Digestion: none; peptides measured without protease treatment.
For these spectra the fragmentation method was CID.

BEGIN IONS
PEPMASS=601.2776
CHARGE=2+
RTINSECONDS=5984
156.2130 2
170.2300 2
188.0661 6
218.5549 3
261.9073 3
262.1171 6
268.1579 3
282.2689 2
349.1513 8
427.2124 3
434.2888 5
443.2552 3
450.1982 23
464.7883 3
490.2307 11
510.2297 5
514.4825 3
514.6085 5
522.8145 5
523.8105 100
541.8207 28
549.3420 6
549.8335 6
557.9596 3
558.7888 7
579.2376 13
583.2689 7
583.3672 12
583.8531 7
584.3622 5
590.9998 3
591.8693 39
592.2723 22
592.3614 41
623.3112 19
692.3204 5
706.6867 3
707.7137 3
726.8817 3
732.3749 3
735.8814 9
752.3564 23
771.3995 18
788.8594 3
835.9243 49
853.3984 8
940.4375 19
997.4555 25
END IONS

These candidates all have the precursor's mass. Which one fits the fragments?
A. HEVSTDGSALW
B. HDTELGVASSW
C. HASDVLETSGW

Answer: C

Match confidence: 0.99
Peak annotations: 262.1171 -> y2, 349.1513 -> y3, 427.2124 -> b8++, 450.1982 -> y4, 490.2307 -> b10-H2O++, 510.2297 -> b5, 579.2376 -> y5, 592.2723 -> p-H2O++, 623.3112 -> b6, 692.3204 -> y6, 752.3564 -> b7, 853.3984 -> b8, 940.4375 -> b9, 997.4555 -> b10